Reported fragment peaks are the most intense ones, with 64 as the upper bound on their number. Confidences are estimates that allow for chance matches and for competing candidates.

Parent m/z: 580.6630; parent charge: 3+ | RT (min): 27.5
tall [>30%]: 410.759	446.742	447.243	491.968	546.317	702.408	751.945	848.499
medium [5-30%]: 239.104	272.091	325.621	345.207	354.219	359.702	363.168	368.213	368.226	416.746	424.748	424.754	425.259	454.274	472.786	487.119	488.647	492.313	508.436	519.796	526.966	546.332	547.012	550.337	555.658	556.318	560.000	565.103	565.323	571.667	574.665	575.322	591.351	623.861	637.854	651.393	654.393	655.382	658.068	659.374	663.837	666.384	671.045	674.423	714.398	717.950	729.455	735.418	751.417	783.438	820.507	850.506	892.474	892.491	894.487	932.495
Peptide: SSLRKYLPESLKVYG - 0.90
Chemical formula: C80H130N20O23 | Calculated monoisotopic mass: 1738.9618 Da | Mass error: +3.1 ppm | Intensity explained: 29% | Backbone bonds with an ion: 5 of 14 | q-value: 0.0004 | Observed mass: 1738.967 Da
Assignments: 239.104 [y2], 359.702 [b6-17^2], 368.213 [b6^2], 424.754 [b7^2], 425.259 [b7^2 13C], 446.742 [y8^2], 447.243 [y8^2 13C], 574.665 [parent-18^3], 637.854 [b11^2], 666.384 [y6], 735.418 [b6], 820.507 [a7], 848.499 [b7], 892.474 [y8]

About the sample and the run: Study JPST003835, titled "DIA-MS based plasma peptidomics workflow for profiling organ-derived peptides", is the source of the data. The sample analysed here came from Mus musculus. Conditions of this sample: material: liver; extract: endogenous peptide extract. Take into account that no protease digestion was applied to these peptides. The experiment used timsTOF HT as its mass spectrometer.